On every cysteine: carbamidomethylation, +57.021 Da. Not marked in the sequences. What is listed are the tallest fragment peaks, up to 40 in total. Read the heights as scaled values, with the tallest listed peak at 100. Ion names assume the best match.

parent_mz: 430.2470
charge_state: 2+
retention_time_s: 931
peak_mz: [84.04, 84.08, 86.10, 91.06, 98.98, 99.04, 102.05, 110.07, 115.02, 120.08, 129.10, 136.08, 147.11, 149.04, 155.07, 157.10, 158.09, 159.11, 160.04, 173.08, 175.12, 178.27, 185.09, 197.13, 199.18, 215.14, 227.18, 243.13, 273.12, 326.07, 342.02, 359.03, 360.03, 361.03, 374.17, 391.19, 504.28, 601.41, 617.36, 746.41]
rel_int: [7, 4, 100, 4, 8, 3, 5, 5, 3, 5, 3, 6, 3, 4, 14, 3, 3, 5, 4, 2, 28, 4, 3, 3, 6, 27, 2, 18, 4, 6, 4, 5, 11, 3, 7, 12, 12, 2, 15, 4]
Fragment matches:
86.10	immonium L/I
175.12	y1
215.14	a2
243.13	b2
617.36	y5
391.19	y3
504.28	y4
374.17	y3-NH3
84.04	immonium E-H2O
199.18	internal II-CO
102.05	immonium E
273.12	y2-NH3
746.41	y6
158.09	y1-NH3
227.18	internal II
Best match: IEIITDR
Confidence: high, 99%
Precursor mass error: -1.9 ppm | Matched intensity: 68% | Backbone bonds with an ion: 5 of 6 | Neutral mass: 858.479 Da | Residues whose order the peaks leave open: T5-D6

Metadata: Species sampled: Homo sapiens. The study asks how leader and follower cell subpopulations, isolated from a collectively invading cancer cell population by image-guided selection (SaGA), communicate during cooperative invasion. Conditioned media from the two subpopulations were compared by label-free proteomics to define differences in their secreted proteins. Sample details: material: conditioned medium; strain: follower subpopulation. Proteolytic enzyme: trypsin. The mass spectrometer used was Thermo Orbitrap Fusion Lumos Tribrid, with HCD as the fragmentation method.